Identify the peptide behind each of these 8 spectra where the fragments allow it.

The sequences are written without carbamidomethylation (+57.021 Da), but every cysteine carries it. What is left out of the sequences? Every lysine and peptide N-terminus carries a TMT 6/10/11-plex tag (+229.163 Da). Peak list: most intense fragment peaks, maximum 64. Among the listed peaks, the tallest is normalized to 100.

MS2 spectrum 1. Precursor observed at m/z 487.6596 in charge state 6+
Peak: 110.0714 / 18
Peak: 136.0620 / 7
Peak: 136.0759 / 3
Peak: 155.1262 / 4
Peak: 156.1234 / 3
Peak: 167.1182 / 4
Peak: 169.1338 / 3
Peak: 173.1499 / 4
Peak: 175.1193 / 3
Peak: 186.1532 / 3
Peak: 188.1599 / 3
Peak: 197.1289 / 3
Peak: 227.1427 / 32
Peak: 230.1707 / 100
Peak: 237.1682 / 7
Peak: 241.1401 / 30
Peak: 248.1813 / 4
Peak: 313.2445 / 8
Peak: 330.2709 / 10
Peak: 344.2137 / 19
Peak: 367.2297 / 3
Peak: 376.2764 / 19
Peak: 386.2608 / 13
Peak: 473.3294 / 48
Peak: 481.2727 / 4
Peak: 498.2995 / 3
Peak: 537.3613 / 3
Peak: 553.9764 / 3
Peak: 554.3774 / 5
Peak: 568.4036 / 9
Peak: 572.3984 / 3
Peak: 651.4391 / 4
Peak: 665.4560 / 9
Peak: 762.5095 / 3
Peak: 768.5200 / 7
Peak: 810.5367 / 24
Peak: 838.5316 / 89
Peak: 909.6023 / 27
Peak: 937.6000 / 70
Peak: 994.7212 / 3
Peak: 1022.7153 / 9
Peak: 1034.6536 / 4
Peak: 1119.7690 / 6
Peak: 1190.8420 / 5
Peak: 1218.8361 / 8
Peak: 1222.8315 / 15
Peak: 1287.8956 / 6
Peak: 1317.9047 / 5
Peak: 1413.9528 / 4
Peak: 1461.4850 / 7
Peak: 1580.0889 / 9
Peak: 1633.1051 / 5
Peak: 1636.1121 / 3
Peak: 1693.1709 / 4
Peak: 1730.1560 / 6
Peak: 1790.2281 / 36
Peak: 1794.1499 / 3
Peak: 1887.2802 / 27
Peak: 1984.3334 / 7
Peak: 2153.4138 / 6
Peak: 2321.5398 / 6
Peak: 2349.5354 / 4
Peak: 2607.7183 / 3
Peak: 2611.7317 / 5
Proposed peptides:
* NHKVPPPIKPKPVVPK (prob. 99%)
Modified residues: only the fixed ones
Peaks accounted for:
Peak: 110.0714 / 18 "Imm-H"
Peak: 136.0620 / 7 "unassigned"
Peak: 136.0759 / 3 "unassigned"
Peak: 155.1262 / 4 "unassigned"
Peak: 156.1234 / 3 "unassigned"
Peak: 167.1182 / 4 "unassigned"
Peak: 169.1338 / 3 "internal VP-CO"
Peak: 173.1499 / 4 "unassigned"
Peak: 175.1193 / 3 "unassigned"
Peak: 186.1532 / 3 "unassigned"
Peak: 188.1599 / 3 "unassigned"
Peak: 197.1289 / 3 "internal VP"
Peak: 227.1427 / 32 "unassigned"
Peak: 230.1707 / 100 "tag ion"
Peak: 237.1682 / 7 "y2^2"
Peak: 241.1401 / 30 "b2^2"
Peak: 248.1813 / 4 "unassigned"
Peak: 313.2445 / 8 "unassigned"
Peak: 330.2709 / 10 "unassigned"
Peak: 344.2137 / 19 "b1"
Peak: 367.2297 / 3 "unassigned"
Peak: 376.2764 / 19 "y1"
Peak: 386.2608 / 13 "unassigned"
Peak: 473.3294 / 48 "y2"
Peak: 481.2727 / 4 "b2"
Peak: 498.2995 / 3 "unassigned"
Peak: 537.3613 / 3 "unassigned"
Peak: 553.9764 / 3 "unassigned"
Peak: 554.3774 / 5 "unassigned"
Peak: 568.4036 / 9 "internal PIK"
Peak: 572.3984 / 3 "y3"
Peak: 651.4391 / 4 "internal KVPP"
Peak: 665.4560 / 9 "internal PPIK"
Peak: 762.5095 / 3 "internal PPPIK"
Peak: 768.5200 / 7 "y5"
Peak: 810.5367 / 24 "a3"
Peak: 838.5316 / 89 "b3"
Peak: 909.6023 / 27 "a4"
Peak: 937.6000 / 70 "b4"
Peak: 994.7212 / 3 "unassigned"
Peak: 1022.7153 / 9 "internal PIKPK"
Peak: 1034.6536 / 4 "b5"
Peak: 1119.7690 / 6 "internal PPIKPK"
Peak: 1190.8420 / 5 "unassigned"
Peak: 1218.8361 / 8 "unassigned"
Peak: 1222.8315 / 15 "y7"
Peak: 1287.8956 / 6 "unassigned"
Peak: 1317.9047 / 5 "unassigned"
Peak: 1413.9528 / 4 "unassigned"
Peak: 1461.4850 / 7 "unassigned"
Peak: 1580.0889 / 9 "y8"
Peak: 1633.1051 / 5 "unassigned"
Peak: 1636.1121 / 3 "unassigned"
Peak: 1693.1709 / 4 "y9"
Peak: 1730.1560 / 6 "unassigned"
Peak: 1790.2281 / 36 "y10"
Peak: 1794.1499 / 3 "unassigned"
Peak: 1887.2802 / 27 "y11"
Peak: 1984.3334 / 7 "y12"
Peak: 2153.4138 / 6 "b11"
Peak: 2321.5398 / 6 "a13"
Peak: 2349.5354 / 4 "b13"
Peak: 2607.7183 / 3 "unassigned"
Peak: 2611.7317 / 5 "unassigned"

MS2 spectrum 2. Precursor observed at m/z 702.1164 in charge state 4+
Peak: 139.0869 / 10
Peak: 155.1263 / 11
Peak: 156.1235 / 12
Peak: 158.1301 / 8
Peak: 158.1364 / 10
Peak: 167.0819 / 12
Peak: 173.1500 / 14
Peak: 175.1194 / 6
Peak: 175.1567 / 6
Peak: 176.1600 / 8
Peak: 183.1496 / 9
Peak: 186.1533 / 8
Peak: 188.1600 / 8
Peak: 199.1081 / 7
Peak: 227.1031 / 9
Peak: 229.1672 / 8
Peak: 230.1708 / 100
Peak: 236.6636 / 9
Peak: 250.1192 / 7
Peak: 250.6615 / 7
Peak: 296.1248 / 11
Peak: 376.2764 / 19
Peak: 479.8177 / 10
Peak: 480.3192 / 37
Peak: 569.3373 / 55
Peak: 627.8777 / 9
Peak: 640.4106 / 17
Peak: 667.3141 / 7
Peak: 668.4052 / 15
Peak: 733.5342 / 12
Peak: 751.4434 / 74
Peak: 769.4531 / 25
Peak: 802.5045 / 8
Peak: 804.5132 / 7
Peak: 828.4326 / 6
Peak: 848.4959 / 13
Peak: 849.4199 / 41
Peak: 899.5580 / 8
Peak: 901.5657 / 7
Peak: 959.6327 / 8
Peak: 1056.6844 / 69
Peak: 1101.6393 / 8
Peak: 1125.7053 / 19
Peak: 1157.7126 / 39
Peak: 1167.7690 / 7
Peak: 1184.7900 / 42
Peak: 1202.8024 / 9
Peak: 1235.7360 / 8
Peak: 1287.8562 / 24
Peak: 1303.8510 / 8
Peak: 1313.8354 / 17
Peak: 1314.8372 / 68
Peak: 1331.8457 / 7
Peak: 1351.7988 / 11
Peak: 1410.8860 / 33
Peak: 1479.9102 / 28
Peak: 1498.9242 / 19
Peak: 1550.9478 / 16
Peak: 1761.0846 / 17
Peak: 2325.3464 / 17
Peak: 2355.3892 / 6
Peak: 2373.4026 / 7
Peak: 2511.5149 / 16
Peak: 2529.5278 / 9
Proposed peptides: unidentified

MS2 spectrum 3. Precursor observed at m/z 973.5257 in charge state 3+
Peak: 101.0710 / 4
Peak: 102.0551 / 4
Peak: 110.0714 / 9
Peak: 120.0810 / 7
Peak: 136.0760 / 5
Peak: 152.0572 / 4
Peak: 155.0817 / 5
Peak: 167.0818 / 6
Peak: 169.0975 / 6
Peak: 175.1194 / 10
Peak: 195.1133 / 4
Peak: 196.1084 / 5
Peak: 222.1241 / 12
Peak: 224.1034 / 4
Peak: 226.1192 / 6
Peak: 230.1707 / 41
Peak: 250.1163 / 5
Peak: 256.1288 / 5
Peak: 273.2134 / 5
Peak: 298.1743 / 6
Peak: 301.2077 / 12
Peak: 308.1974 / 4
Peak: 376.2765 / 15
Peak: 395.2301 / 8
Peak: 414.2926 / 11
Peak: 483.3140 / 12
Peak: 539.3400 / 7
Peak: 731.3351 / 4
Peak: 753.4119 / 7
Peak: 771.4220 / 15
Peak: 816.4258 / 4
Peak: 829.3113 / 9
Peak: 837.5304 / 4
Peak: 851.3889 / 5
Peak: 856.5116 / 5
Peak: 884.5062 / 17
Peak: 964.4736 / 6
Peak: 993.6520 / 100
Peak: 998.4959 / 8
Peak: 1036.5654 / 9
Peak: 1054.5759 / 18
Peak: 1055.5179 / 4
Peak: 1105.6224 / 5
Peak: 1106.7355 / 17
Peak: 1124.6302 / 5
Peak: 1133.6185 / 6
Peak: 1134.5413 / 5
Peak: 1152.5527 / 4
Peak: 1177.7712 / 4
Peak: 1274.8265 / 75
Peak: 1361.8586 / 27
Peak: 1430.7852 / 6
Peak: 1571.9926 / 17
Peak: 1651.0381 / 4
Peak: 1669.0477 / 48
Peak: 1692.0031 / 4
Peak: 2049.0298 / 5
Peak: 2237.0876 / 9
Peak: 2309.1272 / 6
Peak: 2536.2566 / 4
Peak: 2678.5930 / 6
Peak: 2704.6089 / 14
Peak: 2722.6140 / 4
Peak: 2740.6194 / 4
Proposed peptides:
* ALS[Phospho]SGGSITS[Phospho]PPLSPALPKYK (prob. 85%)
* ALSS[Phospho]GGSITS[Phospho]PPLSPALPKYK (prob. 10%)
Modified residues: phosphorylation on S3 and phosphorylation on S10
Peaks accounted for (first sequence):
Peak: 101.0710 / 4 "unassigned"
Peak: 102.0551 / 4 "unassigned"
Peak: 110.0714 / 9 "unassigned"
Peak: 120.0810 / 7 "unassigned"
Peak: 136.0760 / 5 "Imm-Y"
Peak: 152.0572 / 4 "unassigned"
Peak: 155.0817 / 5 "unassigned"
Peak: 167.0818 / 6 "unassigned"
Peak: 169.0975 / 6 "internal PA"
Peak: 175.1194 / 10 "unassigned"
Peak: 195.1133 / 4 "internal PP"
Peak: 196.1084 / 5 "unassigned"
Peak: 222.1241 / 12 "unassigned"
Peak: 224.1034 / 4 "unassigned"
Peak: 226.1192 / 6 "unassigned"
Peak: 230.1707 / 41 "tag ion"
Peak: 250.1163 / 5 "unassigned"
Peak: 256.1288 / 5 "internal SPA"
Peak: 273.2134 / 5 "a1"
Peak: 298.1743 / 6 "internal PLS"
Peak: 301.2077 / 12 "b1"
Peak: 308.1974 / 4 "internal PPL"
Peak: 376.2765 / 15 "y1"
Peak: 395.2301 / 8 "internal PPLS"
Peak: 414.2926 / 11 "b2"
Peak: 483.3140 / 12 "b3-H3PO4"
Peak: 539.3400 / 7 "y2"
Peak: 731.3351 / 4 "unassigned"
Peak: 753.4119 / 7 "unassigned"
Peak: 771.4220 / 15 "b7-H3PO4"
Peak: 816.4258 / 4 "unassigned"
Peak: 829.3113 / 9 "unassigned"
Peak: 837.5304 / 4 "unassigned"
Peak: 851.3889 / 5 "b7-H2O"
Peak: 856.5116 / 5 "unassigned"
Peak: 884.5062 / 17 "b8-H3PO4"
Peak: 964.4736 / 6 "b8-H2O"
Peak: 993.6520 / 100 "y4"
Peak: 998.4959 / 8 "unassigned"
Peak: 1036.5654 / 9 "unassigned"
Peak: 1054.5759 / 18 "unassigned"
Peak: 1055.5179 / 4 "unassigned"
Peak: 1105.6224 / 5 "unassigned"
Peak: 1106.7355 / 17 "y5"
Peak: 1124.6302 / 5 "unassigned"
Peak: 1133.6185 / 6 "unassigned"
Peak: 1134.5413 / 5 "unassigned"
Peak: 1152.5527 / 4 "b10-H3PO4"
Peak: 1177.7712 / 4 "y6"
Peak: 1274.8265 / 75 "y7"
Peak: 1361.8586 / 27 "y8"
Peak: 1430.7852 / 6 "unassigned"
Peak: 1571.9926 / 17 "y10"
Peak: 1651.0381 / 4 "y11-H2O"
Peak: 1669.0477 / 48 "y11"
Peak: 1692.0031 / 4 "unassigned"
Peak: 2049.0298 / 5 "unassigned"
Peak: 2237.0876 / 9 "unassigned"
Peak: 2309.1272 / 6 "unassigned"
Peak: 2536.2566 / 4 "unassigned"
Peak: 2678.5930 / 6 "unassigned"
Peak: 2704.6089 / 14 "unassigned"
Peak: 2722.6140 / 4 "unassigned"
Peak: 2740.6194 / 4 "unassigned"

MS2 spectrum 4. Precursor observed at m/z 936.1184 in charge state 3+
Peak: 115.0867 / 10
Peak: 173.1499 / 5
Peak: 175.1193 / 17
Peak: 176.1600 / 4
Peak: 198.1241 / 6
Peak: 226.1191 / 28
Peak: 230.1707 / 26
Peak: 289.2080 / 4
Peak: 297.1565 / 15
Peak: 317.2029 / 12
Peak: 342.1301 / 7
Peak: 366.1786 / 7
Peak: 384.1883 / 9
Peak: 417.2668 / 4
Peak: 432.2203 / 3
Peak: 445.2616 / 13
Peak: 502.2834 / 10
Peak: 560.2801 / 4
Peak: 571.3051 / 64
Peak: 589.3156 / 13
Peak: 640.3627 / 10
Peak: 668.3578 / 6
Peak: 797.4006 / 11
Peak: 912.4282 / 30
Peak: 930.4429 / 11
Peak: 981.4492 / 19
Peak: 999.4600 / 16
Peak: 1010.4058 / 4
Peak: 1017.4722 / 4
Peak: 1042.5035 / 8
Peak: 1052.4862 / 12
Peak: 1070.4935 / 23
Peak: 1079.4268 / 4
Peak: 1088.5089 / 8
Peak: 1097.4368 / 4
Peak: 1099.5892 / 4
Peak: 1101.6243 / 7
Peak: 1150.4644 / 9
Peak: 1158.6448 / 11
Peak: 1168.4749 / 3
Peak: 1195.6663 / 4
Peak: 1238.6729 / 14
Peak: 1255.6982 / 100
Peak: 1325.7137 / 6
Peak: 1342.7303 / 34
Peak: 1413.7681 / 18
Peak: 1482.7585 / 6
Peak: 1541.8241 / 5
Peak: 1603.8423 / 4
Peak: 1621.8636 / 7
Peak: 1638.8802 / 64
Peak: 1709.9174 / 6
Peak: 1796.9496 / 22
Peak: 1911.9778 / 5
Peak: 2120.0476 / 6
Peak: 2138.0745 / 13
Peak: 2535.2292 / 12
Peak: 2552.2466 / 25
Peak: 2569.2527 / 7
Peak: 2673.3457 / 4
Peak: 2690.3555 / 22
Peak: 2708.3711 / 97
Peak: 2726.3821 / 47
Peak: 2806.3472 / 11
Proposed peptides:
* SQGS[Phospho]PEDSAPQASPGPSKQQER (prob. 99%)
Modified residues: phosphorylation on S4
Peaks accounted for:
Peak: 115.0867 / 10 "unassigned"
Peak: 173.1499 / 5 "unassigned"
Peak: 175.1193 / 17 "y1"
Peak: 176.1600 / 4 "unassigned"
Peak: 198.1241 / 6 "internal PQ-CO"
Peak: 226.1191 / 28 "internal PQ"
Peak: 230.1707 / 26 "tag ion"
Peak: 289.2080 / 4 "a1"
Peak: 297.1565 / 15 "internal APQ"
Peak: 317.2029 / 12 "b1"
Peak: 342.1301 / 7 "internal PED"
Peak: 366.1786 / 7 "unassigned"
Peak: 384.1883 / 9 "internal SAPQ"
Peak: 417.2668 / 4 "a2"
Peak: 432.2203 / 3 "y3"
Peak: 445.2616 / 13 "b2"
Peak: 502.2834 / 10 "b3"
Peak: 560.2801 / 4 "y4"
Peak: 571.3051 / 64 "b4-H3PO4"
Peak: 589.3156 / 13 "unassigned"
Peak: 640.3627 / 10 "unassigned"
Peak: 668.3578 / 6 "b5-H3PO4"
Peak: 797.4006 / 11 "b6-H3PO4"
Peak: 912.4282 / 30 "b7-H3PO4"
Peak: 930.4429 / 11 "precursor-NH3^3"
Peak: 981.4492 / 19 "unassigned"
Peak: 999.4600 / 16 "b8-H3PO4"
Peak: 1010.4058 / 4 "b7"
Peak: 1017.4722 / 4 "unassigned"
Peak: 1042.5035 / 8 "unassigned"
Peak: 1052.4862 / 12 "unassigned"
Peak: 1070.4935 / 23 "b9-H3PO4"
Peak: 1079.4268 / 4 "b8-H2O"
Peak: 1088.5089 / 8 "unassigned"
Peak: 1097.4368 / 4 "b8"
Peak: 1099.5892 / 4 "unassigned"
Peak: 1101.6243 / 7 "y7"
Peak: 1150.4644 / 9 "b9-H2O"
Peak: 1158.6448 / 11 "y8"
Peak: 1168.4749 / 3 "b9"
Peak: 1195.6663 / 4 "unassigned"
Peak: 1238.6729 / 14 "y9-NH3"
Peak: 1255.6982 / 100 "y9"
Peak: 1325.7137 / 6 "y10-NH3"
Peak: 1342.7303 / 34 "y10"
Peak: 1413.7681 / 18 "y11"
Peak: 1482.7585 / 6 "unassigned"
Peak: 1541.8241 / 5 "y12"
Peak: 1603.8423 / 4 "unassigned"
Peak: 1621.8636 / 7 "y13-NH3"
Peak: 1638.8802 / 64 "y13"
Peak: 1709.9174 / 6 "y14"
Peak: 1796.9496 / 22 "y15"
Peak: 1911.9778 / 5 "y16"
Peak: 2120.0476 / 6 "y18-H2O"
Peak: 2138.0745 / 13 "y18"
Peak: 2535.2292 / 12 "unassigned"
Peak: 2552.2466 / 25 "unassigned"
Peak: 2569.2527 / 7 "unassigned"
Peak: 2673.3457 / 4 "unassigned"
Peak: 2690.3555 / 22 "unassigned"
Peak: 2708.3711 / 97 "unassigned"
Peak: 2726.3821 / 47 "unassigned"
Peak: 2806.3472 / 11 "precursor"

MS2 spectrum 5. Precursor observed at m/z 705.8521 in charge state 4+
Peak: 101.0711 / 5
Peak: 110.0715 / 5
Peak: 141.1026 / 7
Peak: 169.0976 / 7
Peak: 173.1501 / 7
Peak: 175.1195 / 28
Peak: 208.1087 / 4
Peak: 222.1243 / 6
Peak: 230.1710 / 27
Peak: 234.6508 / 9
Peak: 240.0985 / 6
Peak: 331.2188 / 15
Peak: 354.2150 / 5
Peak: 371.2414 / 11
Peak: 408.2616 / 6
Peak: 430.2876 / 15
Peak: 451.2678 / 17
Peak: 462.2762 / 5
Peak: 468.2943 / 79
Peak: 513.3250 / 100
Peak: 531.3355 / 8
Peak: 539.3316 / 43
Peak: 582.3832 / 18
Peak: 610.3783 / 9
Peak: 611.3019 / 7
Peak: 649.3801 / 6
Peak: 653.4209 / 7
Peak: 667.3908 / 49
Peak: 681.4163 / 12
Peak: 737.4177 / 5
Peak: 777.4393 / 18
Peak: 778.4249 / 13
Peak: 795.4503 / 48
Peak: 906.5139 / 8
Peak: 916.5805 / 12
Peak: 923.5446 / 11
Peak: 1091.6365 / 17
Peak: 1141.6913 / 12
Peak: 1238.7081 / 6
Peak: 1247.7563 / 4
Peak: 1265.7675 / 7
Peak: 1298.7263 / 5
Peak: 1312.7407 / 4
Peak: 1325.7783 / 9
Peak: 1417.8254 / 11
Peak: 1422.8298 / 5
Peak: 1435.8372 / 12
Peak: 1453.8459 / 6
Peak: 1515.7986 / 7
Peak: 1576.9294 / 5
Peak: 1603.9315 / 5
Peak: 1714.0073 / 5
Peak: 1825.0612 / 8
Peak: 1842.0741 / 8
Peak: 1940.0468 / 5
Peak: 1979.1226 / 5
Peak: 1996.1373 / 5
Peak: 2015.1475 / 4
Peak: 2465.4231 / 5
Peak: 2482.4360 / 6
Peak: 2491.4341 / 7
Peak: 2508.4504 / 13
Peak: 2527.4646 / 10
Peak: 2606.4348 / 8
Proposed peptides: unassigned

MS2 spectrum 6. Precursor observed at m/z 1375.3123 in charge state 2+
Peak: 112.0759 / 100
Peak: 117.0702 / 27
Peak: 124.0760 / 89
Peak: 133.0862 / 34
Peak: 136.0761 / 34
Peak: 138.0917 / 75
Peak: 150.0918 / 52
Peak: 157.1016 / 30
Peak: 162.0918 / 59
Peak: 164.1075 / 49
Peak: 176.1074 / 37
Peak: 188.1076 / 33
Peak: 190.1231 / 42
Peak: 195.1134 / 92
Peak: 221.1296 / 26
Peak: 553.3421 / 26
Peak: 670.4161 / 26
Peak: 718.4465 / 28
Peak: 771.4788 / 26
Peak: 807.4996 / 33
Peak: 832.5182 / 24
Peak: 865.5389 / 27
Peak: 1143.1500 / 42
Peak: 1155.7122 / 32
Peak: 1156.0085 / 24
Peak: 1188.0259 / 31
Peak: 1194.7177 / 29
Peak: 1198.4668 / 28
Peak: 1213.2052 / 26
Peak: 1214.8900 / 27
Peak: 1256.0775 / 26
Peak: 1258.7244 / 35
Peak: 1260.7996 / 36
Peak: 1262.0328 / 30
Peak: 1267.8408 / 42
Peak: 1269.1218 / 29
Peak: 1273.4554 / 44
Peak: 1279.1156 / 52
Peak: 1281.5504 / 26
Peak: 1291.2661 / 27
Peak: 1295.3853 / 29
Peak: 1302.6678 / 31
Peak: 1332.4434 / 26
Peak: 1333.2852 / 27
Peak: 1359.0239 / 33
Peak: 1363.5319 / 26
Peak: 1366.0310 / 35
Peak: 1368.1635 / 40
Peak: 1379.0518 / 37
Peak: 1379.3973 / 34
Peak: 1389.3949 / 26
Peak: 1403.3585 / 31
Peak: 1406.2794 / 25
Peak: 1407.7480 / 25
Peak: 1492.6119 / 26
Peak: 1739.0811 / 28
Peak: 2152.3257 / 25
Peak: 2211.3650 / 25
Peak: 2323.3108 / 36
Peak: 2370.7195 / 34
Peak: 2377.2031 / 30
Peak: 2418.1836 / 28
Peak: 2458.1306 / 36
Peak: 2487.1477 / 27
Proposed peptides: unassigned

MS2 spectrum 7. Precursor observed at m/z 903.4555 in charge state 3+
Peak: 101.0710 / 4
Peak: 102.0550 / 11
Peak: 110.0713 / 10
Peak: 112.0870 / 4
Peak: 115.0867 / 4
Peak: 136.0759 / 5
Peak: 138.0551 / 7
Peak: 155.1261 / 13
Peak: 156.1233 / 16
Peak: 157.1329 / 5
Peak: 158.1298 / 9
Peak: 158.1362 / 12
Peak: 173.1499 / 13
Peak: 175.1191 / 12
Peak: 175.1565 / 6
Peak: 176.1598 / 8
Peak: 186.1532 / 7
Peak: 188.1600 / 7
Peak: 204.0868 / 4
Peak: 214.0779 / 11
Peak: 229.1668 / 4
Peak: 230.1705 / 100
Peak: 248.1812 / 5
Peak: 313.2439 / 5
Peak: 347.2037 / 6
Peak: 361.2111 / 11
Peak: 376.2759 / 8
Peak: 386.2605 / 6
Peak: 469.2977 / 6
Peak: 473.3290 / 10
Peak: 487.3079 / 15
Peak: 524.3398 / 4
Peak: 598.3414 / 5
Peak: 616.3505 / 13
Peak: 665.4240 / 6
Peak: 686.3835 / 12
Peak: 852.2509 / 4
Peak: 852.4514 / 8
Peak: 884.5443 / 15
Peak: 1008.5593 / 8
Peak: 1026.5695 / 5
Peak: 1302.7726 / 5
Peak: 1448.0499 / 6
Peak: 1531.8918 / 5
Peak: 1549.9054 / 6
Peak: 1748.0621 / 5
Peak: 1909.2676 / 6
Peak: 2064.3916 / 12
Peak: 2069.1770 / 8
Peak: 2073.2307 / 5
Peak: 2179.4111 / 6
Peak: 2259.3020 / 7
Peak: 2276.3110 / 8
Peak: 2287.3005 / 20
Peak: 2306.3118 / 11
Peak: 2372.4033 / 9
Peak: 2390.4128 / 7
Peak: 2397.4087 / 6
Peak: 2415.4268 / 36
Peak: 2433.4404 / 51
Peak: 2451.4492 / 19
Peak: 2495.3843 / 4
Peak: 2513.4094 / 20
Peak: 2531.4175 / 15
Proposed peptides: no peptide assigned

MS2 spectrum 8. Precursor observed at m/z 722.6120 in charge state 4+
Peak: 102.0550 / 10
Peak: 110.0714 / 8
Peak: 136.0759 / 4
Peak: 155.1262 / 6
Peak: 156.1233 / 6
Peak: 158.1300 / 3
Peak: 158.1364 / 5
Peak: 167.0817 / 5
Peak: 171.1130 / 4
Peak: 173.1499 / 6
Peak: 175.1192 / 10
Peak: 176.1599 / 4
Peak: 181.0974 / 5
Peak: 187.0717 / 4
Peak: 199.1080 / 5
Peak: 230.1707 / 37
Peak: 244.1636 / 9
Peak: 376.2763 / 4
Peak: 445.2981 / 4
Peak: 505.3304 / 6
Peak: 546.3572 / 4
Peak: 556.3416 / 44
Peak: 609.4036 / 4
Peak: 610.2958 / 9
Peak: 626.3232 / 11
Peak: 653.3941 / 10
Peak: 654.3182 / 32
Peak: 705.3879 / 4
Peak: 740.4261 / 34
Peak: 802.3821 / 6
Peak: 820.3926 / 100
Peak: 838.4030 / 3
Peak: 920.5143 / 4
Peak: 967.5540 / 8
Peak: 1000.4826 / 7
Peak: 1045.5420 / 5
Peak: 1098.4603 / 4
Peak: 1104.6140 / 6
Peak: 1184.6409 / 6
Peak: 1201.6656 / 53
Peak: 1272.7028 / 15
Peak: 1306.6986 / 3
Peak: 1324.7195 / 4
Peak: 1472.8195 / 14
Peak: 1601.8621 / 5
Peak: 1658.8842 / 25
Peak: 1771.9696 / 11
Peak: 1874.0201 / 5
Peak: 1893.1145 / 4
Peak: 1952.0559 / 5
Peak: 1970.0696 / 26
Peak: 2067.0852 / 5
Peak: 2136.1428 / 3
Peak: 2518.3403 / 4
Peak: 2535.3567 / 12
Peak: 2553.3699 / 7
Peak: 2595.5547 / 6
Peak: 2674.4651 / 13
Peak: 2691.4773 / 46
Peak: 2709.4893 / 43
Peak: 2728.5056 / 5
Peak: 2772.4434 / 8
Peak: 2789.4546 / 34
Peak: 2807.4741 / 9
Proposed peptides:
* TRS[Phospho]PS[Phospho]PTLGESLAPHKGSFSGR (prob. 80%)
* TRS[Phospho]PSPT[Phospho]LGESLAPHKGSFSGR (prob. 15%)
Peaks accounted for (first sequence):
Peak: 102.0550 / 10 "Imm-E"
Peak: 110.0714 / 8 "Imm-H"
Peak: 136.0759 / 4 "unassigned"
Peak: 155.1262 / 6 "unassigned"
Peak: 156.1233 / 6 "unassigned"
Peak: 158.1300 / 3 "unassigned"
Peak: 158.1364 / 5 "unassigned"
Peak: 167.0817 / 5 "unassigned"
Peak: 171.1130 / 4 "internal LG"
Peak: 173.1499 / 6 "unassigned"
Peak: 175.1192 / 10 "y1"
Peak: 176.1599 / 4 "unassigned"
Peak: 181.0974 / 5 "internal PT-H2O"
Peak: 187.0717 / 4 "internal GE"
Peak: 199.1080 / 5 "internal PT"
Peak: 230.1707 / 37 "tag ion"
Peak: 244.1636 / 9 "b2^2"
Peak: 376.2763 / 4 "unassigned"
Peak: 445.2981 / 4 "unassigned"
Peak: 505.3304 / 6 "unassigned"
Peak: 546.3572 / 4 "unassigned"
Peak: 556.3416 / 44 "b3-H3PO4"
Peak: 609.4036 / 4 "unassigned"
Peak: 610.2958 / 9 "y6"
Peak: 626.3232 / 11 "a3"
Peak: 653.3941 / 10 "b4-H3PO4"
Peak: 654.3182 / 32 "b3"
Peak: 705.3879 / 4 "unassigned"
Peak: 740.4261 / 34 "unassigned"
Peak: 802.3821 / 6 "unassigned"
Peak: 820.3926 / 100 "b5-H3PO4"
Peak: 838.4030 / 3 "unassigned"
Peak: 920.5143 / 4 "unassigned"
Peak: 967.5540 / 8 "y7"
Peak: 1000.4826 / 7 "unassigned"
Peak: 1045.5420 / 5 "unassigned"
Peak: 1098.4603 / 4 "b7-H2O"
Peak: 1104.6140 / 6 "y8"
Peak: 1184.6409 / 6 "y9-NH3"
Peak: 1201.6656 / 53 "y9"
Peak: 1272.7028 / 15 "y10"
Peak: 1306.6986 / 3 "unassigned"
Peak: 1324.7195 / 4 "unassigned"
Peak: 1472.8195 / 14 "y12"
Peak: 1601.8621 / 5 "y13"
Peak: 1658.8842 / 25 "y14"
Peak: 1771.9696 / 11 "y15"
Peak: 1874.0201 / 5 "unassigned"
Peak: 1893.1145 / 4 "unassigned"
Peak: 1952.0559 / 5 "y17-H2O"
Peak: 1970.0696 / 26 "y17"
Peak: 2067.0852 / 5 "unassigned"
Peak: 2136.1428 / 3 "y19-H3PO4"
Peak: 2518.3403 / 4 "unassigned"
Peak: 2535.3567 / 12 "unassigned"
Peak: 2553.3699 / 7 "unassigned"
Peak: 2595.5547 / 6 "unassigned"
Peak: 2674.4651 / 13 "unassigned"
Peak: 2691.4773 / 46 "unassigned"
Peak: 2709.4893 / 43 "unassigned"
Peak: 2728.5056 / 5 "unassigned"
Peak: 2772.4434 / 8 "unassigned"
Peak: 2789.4546 / 34 "unassigned"
Peak: 2807.4741 / 9 "unassigned"

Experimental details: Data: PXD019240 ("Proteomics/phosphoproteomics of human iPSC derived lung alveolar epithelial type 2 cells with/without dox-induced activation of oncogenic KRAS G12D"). Sample source (organism): Homo sapiens. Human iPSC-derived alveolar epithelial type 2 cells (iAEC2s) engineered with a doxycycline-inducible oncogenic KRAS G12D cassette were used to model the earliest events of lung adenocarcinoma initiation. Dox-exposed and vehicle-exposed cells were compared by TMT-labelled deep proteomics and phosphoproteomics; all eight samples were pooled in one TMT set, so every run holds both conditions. Digested with trypsin. Analysis was carried out on Q Exactive HF-X. Fragments with a clear isotope pattern were recalculated as singly charged ions.